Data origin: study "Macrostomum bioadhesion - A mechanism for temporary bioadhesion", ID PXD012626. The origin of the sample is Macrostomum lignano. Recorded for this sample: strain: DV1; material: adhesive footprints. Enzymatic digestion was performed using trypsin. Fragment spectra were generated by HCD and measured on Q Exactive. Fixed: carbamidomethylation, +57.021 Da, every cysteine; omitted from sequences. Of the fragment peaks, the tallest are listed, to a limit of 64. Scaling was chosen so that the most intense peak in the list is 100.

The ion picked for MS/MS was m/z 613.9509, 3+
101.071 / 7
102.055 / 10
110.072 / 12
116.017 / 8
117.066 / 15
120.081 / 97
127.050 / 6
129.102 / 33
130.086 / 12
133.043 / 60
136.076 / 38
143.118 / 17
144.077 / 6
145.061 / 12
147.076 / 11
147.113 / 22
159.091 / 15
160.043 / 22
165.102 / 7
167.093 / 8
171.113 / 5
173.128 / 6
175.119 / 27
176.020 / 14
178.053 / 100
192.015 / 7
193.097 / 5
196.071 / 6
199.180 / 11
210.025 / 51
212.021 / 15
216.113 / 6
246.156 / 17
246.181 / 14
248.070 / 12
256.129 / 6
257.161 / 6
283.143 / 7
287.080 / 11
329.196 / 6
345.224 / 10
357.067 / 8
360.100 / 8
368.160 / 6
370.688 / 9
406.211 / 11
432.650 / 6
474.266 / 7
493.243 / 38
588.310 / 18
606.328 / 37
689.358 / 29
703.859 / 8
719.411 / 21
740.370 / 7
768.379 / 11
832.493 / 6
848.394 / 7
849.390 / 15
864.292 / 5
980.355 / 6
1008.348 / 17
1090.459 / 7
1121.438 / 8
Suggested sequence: GSCECREELLISCVK (prob. 0.99)
Modified residues: only the fixed ones
Formula: C73H126N22O27S3
Monoisotopic mass: 1838.8325 Da
Matched intensity: 34%
Cleavages seen: 10 of 14
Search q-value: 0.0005
Interpreted peaks: E immonium (102.06), a2 (117.07), b2-H2O (127.05), y1-H2O (129.10), y1-NH3 (130.09), C(cam) immonium (133.04), b2 (145.06), y1 (147.11), y2 (246.18), b3-H2O (287.08), y3 (406.21), y4 (493.24), y5 (606.33), y11++ (703.86), y6 (719.41), y12++ (768.38), y7 (832.49), y13++ (848.39), a8 (980.36), b8 (1008.35), b9 (1121.44)